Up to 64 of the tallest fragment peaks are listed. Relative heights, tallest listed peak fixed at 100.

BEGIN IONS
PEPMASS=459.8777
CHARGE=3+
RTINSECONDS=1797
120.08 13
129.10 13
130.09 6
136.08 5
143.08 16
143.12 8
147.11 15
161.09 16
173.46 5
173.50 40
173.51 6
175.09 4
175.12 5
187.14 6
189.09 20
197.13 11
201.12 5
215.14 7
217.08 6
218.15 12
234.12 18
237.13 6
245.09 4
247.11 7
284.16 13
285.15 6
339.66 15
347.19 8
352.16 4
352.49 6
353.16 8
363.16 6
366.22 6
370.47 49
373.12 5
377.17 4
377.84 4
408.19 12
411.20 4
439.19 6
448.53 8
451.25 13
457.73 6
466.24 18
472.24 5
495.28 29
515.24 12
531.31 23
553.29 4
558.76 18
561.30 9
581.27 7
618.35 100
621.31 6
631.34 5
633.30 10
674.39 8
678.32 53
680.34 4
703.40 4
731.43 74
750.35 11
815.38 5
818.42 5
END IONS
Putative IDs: {"NFSDVHPDYGAR": "secure"}
Theoretical neutral mass: 1376.6109 Da
Matched peaks:
- 175.12: y1
- 466.24: y4
- 581.27: y5
- 678.32: y6
- 339.66: y6^2
- 815.38: y7
- 408.19: y7^2
- 457.73: y8^2
- 515.24: y9^2
- 558.76: y10^2
- 245.09: b2-17
- 234.12: a2
- 352.16: int DVH
- 439.19: int SDVH
- 120.08: Imm-F
- 136.08: Imm-Y

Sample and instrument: The biological material was derived from Sus scrofa. Sample conditions: material: vocal fold; treatment: native (not decellularized). Protease for the digest: trypsin. Mass spectrometer used: Orbitrap Fusion.